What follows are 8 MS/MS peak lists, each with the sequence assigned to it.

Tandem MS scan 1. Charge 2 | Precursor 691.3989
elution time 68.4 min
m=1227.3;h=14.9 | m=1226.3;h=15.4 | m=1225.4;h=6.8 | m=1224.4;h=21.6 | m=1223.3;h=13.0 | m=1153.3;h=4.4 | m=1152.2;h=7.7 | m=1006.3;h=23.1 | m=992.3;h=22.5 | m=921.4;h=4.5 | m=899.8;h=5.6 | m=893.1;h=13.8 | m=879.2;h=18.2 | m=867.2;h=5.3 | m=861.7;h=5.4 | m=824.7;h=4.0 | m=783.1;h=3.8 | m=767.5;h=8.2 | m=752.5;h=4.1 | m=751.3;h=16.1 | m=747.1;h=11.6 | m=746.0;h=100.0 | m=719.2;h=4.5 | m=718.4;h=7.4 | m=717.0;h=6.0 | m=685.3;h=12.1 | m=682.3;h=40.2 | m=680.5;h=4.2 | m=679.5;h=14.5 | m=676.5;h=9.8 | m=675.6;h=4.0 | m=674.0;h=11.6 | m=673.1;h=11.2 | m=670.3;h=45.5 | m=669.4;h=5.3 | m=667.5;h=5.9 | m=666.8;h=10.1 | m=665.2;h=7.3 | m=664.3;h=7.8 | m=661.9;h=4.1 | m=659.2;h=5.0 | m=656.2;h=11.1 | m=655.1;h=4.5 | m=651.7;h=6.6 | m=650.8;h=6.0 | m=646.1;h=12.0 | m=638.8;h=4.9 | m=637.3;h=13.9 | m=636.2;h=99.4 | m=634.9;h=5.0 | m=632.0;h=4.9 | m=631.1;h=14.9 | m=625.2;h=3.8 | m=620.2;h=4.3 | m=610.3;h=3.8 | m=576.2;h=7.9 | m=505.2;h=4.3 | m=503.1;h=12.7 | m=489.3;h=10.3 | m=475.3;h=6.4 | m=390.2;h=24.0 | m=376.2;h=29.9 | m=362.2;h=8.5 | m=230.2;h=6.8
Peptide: (tmt)-C(cam)IQDFLK(tmt) 0.99
Modifications: a TMT 6/10/11-plex tag on the N-terminus, carbamidomethylation on C1 and a TMT 6/10/11-plex tag on K7
Monoisotopic mass: 1380.7841 Da
Backbone bonds with an ion: 6 of 6
Order not shown by the fragments: none
Marked peaks: 376.2 [y1 or y4^2+]; 390.2 [b1]; 475.3 [a2]; 489.3 [y2]; 503.1 [b2]; 631.1 [b3]; 632.0 [b3 13C]; 636.2 [y3]; 637.3 [y3 13C]; 682.3 [precursor-H2O^2+]; 746.0 [b4]; 747.1 [b4 13C]; 751.3 [y4]; 879.2 [y5]; 893.1 [b5]; 992.3 [y6]; 1006.3 [b6]

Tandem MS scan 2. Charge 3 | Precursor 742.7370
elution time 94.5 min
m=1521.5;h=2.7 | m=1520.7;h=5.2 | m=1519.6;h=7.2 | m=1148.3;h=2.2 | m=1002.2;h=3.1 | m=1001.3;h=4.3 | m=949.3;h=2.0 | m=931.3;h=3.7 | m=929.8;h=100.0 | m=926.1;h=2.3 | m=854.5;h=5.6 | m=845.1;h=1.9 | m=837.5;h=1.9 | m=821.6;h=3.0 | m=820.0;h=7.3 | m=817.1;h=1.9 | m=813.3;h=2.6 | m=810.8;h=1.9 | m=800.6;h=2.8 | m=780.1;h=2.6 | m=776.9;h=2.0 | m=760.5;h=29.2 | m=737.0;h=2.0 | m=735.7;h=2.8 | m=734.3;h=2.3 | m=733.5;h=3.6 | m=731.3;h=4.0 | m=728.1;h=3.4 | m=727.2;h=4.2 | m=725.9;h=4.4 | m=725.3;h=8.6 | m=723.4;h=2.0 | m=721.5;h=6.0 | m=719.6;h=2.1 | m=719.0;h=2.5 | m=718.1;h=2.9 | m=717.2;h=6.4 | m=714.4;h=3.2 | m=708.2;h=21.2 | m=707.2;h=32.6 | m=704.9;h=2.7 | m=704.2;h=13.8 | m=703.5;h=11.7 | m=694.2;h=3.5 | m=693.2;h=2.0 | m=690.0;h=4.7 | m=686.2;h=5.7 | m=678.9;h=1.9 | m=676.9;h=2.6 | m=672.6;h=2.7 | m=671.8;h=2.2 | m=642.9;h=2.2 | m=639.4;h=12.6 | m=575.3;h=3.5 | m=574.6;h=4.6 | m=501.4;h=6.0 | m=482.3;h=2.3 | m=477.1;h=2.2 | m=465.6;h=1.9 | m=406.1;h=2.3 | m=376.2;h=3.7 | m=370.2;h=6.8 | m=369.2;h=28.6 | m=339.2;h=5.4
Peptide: (tmt)-DGSSIQIAFEEIPQLPPR 0.90
Modifications: a TMT 6/10/11-plex tag on the N-terminus
Monoisotopic mass: 2225.1895 Da
Backbone bonds with an ion: 7 of 17
Order not shown by the fragments: D1-A8, P13-Q14, P16-R18
Marked peaks: 369.2 [y3]; 370.2 [y3 13C]; 482.3 [y4]; 574.6 [b9^2+]; 639.4 [b10^2+]; 704.2 [b11^2+]; 707.2 [y6]; 760.5 [b12^2+ or y13-H2O^2+]; 929.8 [b15^2+]; 931.3 [y8-H2O]; 949.3 [y8]; 1001.3 [b8]; 1002.2 [b8 13C]; 1148.3 [b9]; 1519.6 [b12]

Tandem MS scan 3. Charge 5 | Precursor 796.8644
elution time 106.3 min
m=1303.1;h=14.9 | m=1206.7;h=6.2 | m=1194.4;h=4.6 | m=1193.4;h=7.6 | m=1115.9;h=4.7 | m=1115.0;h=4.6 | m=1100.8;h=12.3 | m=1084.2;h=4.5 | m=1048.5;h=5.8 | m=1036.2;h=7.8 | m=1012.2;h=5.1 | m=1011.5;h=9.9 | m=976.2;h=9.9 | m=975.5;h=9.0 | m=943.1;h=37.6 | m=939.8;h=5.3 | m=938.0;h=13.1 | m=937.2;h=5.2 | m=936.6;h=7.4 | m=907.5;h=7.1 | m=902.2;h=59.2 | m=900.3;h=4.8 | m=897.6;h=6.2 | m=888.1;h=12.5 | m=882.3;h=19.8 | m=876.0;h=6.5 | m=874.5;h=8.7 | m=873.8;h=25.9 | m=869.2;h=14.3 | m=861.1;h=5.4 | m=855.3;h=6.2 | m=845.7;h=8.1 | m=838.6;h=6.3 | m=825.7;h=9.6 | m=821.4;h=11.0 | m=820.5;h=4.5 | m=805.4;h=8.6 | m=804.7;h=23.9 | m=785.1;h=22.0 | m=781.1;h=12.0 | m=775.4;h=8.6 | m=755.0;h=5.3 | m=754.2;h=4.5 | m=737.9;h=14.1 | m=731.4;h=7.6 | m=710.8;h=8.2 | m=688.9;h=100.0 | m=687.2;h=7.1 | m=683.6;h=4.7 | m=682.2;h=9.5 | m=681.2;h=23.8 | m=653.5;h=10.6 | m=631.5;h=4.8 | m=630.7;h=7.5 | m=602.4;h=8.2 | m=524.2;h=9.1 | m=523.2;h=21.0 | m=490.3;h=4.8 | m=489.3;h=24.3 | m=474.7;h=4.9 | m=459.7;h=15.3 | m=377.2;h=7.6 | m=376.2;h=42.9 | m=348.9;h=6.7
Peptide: (tmt)-GAPIIPVAAK(tmt)PGGPEAPETEAPQGISELIELLK(tmt) 0.90
Modifications: a TMT 6/10/11-plex tag on the N-terminus, a TMT 6/10/11-plex tag on K10 and a TMT 6/10/11-plex tag on K33
Monoisotopic mass: 3979.2854 Da
Backbone bonds with an ion: 11 of 32
Order not shown by the fragments: G1-I5, P6-A8, A9-K10, P11-E15, P17-E20, P22-I29
Marked peaks: 376.2 [y1]; 377.2 [y1 13C]; 489.3 [y2]; 490.3 [y2 13C]; 602.4 [y3]; 681.2 [b5]; 682.2 [b5 13C]; 688.9 [b10^2+]; 731.4 [y4]; 785.1 [y12^2+]; 820.5 [y13^2+]; 907.5 [b15^2+]; 943.1 [b16^2+]; 1011.5 [y25^3+]; 1048.5 [y17^2+]; 1084.2 [y18^2+]; 1100.8 [y28^3+]; 1206.7 [b21^2+]; 1303.1 [y23^2+]

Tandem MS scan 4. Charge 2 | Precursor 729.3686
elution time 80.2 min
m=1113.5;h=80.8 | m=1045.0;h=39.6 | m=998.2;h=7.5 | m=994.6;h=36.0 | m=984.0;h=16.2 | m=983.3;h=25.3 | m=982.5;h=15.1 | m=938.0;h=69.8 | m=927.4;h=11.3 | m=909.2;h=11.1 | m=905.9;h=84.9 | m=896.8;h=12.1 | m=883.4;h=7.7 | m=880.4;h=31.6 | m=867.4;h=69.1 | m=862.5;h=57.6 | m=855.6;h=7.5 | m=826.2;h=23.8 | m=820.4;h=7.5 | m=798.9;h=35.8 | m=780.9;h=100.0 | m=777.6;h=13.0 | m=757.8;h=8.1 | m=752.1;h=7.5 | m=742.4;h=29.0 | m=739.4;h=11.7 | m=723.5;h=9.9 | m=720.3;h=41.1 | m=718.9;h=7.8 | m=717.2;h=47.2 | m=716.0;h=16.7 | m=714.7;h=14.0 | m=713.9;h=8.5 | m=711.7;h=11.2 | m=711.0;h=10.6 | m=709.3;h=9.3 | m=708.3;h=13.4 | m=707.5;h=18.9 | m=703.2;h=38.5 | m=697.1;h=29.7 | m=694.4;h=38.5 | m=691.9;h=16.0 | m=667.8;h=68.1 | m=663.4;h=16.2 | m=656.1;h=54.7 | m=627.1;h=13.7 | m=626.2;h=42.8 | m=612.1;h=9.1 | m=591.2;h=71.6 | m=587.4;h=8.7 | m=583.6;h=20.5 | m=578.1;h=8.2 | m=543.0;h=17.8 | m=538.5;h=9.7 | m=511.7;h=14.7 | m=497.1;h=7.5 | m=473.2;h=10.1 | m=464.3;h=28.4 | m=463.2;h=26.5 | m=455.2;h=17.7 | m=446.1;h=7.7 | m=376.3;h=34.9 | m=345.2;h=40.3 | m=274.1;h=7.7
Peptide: (tmt)-DPFYDMLATR 0.90
Modifications: a TMT 6/10/11-plex tag on the N-terminus
Monoisotopic mass: 1456.7223 Da
Backbone bonds with an ion: 3 of 9
Order not shown by the fragments: P2-Y4, M6-R10
Marked peaks: 345.2 [b1]; 591.2 [y5]; 720.3 [precursor-H2O^2+]; 752.1 [b4]; 867.4 [b5]; 1113.5 [y9]

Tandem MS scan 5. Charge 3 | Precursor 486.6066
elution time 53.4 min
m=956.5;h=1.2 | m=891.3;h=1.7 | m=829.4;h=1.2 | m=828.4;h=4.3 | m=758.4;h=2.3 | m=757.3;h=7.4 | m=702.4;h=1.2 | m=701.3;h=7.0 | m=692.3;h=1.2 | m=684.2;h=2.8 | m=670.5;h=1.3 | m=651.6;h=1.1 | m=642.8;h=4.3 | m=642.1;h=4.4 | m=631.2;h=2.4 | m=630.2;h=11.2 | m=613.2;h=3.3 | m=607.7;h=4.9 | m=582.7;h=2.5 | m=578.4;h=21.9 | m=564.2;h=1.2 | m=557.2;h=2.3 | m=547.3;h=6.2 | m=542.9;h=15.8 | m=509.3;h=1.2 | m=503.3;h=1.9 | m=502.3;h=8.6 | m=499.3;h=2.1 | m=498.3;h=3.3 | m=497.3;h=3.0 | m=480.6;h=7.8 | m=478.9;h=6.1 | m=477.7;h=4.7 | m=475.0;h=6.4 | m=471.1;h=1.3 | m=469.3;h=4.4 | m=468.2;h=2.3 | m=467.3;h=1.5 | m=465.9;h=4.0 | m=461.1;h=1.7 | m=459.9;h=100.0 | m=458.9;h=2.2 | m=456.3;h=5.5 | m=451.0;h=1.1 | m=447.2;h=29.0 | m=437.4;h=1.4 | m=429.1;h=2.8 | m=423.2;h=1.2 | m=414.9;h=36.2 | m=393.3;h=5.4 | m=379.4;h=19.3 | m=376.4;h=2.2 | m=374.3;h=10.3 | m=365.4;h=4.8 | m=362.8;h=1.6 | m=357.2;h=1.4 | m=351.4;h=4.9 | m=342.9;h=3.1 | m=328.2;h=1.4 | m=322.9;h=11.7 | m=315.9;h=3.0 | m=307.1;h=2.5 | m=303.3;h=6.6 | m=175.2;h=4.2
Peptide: (tmt)-YPGPLAQQAQR 0.99
Modifications: a TMT 6/10/11-plex tag on the N-terminus
Monoisotopic mass: 1456.7990 Da
Backbone bonds with an ion: 9 of 10
Order not shown by the fragments: P2-G3
Marked peaks: 175.2 [y1]; 303.3 [y2]; 315.9 [y5^2+]; 322.9 [b4^2+]; 351.4 [y6^2+]; 374.3 [y3]; 379.4 [b5^2+]; 393.3 [b1]; 414.9 [b6^2+]; 447.2 [y8-H2O^2+]; 456.3 [y8^2+]; 478.9 [b7^2+]; 502.3 [y4]; 503.3 [y4 13C]; 542.9 [b8^2+]; 547.3 [b3]; 578.4 [b9^2+]; 630.2 [y5]; 631.2 [y5 13C]; 701.3 [y6]; 702.4 [y6 13C]; 828.4 [b6]; 829.4 [b6 13C]

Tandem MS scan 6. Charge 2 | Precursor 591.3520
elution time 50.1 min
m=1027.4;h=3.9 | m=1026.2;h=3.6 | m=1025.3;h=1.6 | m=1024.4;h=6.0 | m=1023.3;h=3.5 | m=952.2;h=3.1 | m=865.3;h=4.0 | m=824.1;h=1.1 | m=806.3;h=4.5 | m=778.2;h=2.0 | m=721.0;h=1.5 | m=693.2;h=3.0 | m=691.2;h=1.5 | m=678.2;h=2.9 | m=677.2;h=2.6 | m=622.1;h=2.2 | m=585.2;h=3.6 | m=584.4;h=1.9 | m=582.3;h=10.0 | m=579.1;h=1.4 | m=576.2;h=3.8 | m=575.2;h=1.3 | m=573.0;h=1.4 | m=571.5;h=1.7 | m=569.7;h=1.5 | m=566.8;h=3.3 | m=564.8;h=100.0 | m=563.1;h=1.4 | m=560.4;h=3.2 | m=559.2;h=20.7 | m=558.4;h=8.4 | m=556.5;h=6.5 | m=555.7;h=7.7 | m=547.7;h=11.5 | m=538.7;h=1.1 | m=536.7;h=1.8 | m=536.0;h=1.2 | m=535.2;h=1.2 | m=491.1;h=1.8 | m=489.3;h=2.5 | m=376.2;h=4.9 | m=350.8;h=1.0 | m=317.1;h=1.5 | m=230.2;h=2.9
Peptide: (tmt)-SSSMALK(tmt) 0.90
Modifications: a TMT 6/10/11-plex tag on the N-terminus and a TMT 6/10/11-plex tag on K7
Monoisotopic mass: 1180.6891 Da
Backbone bonds with an ion: 4 of 6
Order not shown by the fragments: S2-M4
Marked peaks: 489.3 [y2]; 582.3 [precursor-H2O^2+]; 622.1 [b4]; 693.2 [b5]; 806.3 [b6]; 865.3 [y6]

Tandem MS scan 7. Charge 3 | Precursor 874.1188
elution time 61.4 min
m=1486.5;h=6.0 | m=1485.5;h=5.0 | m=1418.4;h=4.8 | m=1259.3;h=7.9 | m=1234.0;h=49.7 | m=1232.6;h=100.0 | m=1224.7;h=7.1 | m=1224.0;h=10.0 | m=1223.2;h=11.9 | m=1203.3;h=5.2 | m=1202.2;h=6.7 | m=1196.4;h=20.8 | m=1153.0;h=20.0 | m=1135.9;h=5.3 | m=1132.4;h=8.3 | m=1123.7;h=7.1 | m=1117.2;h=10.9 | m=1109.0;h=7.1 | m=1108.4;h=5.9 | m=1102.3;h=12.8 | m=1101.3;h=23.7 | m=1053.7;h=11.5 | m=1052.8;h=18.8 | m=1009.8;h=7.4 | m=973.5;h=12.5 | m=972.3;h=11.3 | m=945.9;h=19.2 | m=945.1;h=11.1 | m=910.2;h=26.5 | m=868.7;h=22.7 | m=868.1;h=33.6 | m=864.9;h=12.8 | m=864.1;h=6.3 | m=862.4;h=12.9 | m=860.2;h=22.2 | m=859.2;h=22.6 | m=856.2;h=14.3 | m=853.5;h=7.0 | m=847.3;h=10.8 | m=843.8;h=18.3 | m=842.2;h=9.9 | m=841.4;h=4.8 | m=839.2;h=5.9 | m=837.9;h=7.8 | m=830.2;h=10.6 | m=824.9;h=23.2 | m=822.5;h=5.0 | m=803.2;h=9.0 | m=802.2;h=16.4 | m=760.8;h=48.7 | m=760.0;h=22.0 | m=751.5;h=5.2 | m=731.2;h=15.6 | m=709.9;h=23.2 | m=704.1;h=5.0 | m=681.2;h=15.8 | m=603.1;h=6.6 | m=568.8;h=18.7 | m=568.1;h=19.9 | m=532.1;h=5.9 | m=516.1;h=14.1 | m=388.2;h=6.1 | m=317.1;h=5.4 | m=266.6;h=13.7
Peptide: (tmt)-SAQSQAGLETGPESALC(cam)GDRK(tmt) 0.99
Modifications: a TMT 6/10/11-plex tag on the N-terminus, carbamidomethylation on C17 and a TMT 6/10/11-plex tag on K21
Monoisotopic mass: 2619.3328 Da
Backbone bonds with an ion: 15 of 20
Order not shown by the fragments: P12-E13, S14-L16, G18-D19, R20-K21
Marked peaks: 266.6 [y2^2+]; 317.1 [b1]; 388.2 [b2]; 516.1 [b3]; 532.1 [y2]; 568.1 [y8^2+]; 603.1 [b4]; 681.2 [y10^2+]; 704.1 [y4]; 709.9 [y11^2+]; 731.2 [b5]; 760.8 [y12^2+]; 802.2 [b6]; 803.2 [b6 13C]; 824.9 [y13^2+]; 842.2 [b7-NH3]; 847.3 [y5-NH3]; 859.2 [b7]; 864.1 [y5]; 868.1 [precursor-H2O^3+]; 910.2 [y15^2+]; 945.9 [y16^2+]; 972.3 [b8]; 1009.8 [y17^2+]; 1052.8 [y18^2+]; 1101.3 [b9]; 1102.3 [b9 13C]; 1117.2 [y19^2+ or y8-H2O]; 1259.3 [b11]; 1418.4 [y11]; 1485.5 [b13]

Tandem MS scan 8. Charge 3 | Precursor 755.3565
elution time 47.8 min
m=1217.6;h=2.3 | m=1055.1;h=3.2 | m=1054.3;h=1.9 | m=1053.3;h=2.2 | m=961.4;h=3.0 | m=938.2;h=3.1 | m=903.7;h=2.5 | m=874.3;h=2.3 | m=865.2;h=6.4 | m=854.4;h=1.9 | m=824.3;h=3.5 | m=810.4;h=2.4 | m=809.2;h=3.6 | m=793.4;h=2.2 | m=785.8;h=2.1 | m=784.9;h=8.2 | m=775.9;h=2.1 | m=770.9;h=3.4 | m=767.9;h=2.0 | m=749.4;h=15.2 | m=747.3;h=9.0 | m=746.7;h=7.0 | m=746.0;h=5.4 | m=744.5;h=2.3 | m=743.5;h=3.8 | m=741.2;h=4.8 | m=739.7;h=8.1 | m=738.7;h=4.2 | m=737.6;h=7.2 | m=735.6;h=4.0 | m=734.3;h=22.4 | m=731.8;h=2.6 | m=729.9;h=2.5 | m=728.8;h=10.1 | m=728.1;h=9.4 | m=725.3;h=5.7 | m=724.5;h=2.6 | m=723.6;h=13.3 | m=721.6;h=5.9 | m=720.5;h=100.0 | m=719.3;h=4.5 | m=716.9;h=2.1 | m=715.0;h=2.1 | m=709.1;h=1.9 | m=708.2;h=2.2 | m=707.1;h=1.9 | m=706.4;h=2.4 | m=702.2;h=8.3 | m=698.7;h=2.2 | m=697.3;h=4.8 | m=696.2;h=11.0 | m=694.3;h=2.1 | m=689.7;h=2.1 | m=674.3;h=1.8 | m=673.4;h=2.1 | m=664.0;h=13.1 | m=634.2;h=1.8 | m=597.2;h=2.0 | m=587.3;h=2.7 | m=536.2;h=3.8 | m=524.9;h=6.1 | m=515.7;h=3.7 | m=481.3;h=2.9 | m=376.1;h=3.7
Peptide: (tmt)-LYTGC(cam)HSYDEIC(cam)C(cam)K(tmt) 0.99
Modifications: a TMT 6/10/11-plex tag on the N-terminus, carbamidomethylation on C5, carbamidomethylation on C12, carbamidomethylation on C13 and a TMT 6/10/11-plex tag on K14
Monoisotopic mass: 2263.0477 Da
Backbone bonds with an ion: 7 of 13
Order not shown by the fragments: L1-C5, H6-Y8
Marked peaks: 376.1 [y1]; 536.2 [y2]; 664.0 [b9^2+]; 696.2 [y3]; 697.3 [y3 13C]; 720.5 [y9^2+]; 728.8 [b10^2+]; 749.4 [precursor-H2O^3+]; 784.9 [b11^2+]; 809.2 [y4]; 810.4 [y4 13C]; 824.3 [b5]; 938.2 [y5]; 1053.3 [y6]; 1054.3 [y6 13C]

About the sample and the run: Organism: Mus musculus. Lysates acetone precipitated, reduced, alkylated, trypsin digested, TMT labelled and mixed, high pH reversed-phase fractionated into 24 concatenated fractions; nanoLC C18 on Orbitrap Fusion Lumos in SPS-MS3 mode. The peptides come from proteins digested with trypsin. Fragmentation type: CID. Fragment masses are of low resolution, good to about 0.5 m/z.